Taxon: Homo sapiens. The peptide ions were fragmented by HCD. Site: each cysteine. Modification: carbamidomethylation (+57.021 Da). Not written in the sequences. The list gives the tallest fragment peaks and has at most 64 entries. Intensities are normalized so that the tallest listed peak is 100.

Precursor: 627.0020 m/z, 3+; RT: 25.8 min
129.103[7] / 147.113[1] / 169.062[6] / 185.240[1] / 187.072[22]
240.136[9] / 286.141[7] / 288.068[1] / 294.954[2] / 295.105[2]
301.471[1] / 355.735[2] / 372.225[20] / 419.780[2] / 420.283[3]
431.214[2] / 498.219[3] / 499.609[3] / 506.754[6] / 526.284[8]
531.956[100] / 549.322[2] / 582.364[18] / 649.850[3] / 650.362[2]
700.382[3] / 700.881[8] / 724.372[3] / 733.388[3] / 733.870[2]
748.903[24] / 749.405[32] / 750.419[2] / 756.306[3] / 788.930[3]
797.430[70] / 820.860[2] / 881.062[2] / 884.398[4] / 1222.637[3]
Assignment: EGVPPTSDEEKKPIPGAK
Confidence: secure
Modifications: none | Chemical formula: C82H135N21O29 | Calculated monoisotopic mass: 1877.9735 Da | Explained intensity: 81% | Bond coverage: 10 of 17 | Protein: Small muscular protein (SMPX, Q9UHP9) | Residues: 44-61 | Neutral mass: 1877.984 Da | Order not shown by the fragments: E1-G2, S7-E10, P13-I14, P15-A17
Assigned peaks:
531.956  y(15)^3
797.430  y(15)^2
749.405  y(14)^2 M+1
748.903  y(14)^2
187.072  b(2)
372.225  y(4)
582.364  y(6)
286.141  b(3)
129.103  y(1)-18
169.062  b(2)-18
498.219  int. PPTSD
700.382  y(13)^2
649.850  y(12)^2
419.780  y(8)^2
355.735  y(7)^2
147.113  y(1)